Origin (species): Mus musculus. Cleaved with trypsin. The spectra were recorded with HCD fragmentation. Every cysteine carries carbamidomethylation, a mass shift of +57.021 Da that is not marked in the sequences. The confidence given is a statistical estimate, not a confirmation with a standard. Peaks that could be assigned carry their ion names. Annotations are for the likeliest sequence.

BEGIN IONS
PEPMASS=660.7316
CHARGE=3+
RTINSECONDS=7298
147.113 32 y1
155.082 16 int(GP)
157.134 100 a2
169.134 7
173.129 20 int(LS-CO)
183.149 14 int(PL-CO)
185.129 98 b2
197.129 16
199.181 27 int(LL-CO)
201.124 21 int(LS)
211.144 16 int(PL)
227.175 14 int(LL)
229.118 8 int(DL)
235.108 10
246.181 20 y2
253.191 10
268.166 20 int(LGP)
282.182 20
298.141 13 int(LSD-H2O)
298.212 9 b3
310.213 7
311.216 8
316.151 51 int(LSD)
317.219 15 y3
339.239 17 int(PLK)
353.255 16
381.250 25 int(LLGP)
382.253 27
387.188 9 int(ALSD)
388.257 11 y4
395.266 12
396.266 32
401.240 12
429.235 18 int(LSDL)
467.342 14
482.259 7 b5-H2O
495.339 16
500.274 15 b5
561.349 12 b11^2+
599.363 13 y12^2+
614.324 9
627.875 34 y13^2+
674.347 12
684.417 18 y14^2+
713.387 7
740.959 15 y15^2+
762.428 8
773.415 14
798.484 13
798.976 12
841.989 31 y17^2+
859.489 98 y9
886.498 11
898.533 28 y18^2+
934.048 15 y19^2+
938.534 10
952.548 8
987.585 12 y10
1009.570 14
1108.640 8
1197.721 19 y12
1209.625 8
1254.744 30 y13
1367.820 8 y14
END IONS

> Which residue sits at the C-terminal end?
Lysine [K].

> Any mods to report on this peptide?
Negative.

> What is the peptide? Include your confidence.
LALSDLLGPLKPSSSLAAVK (confidence 0.99)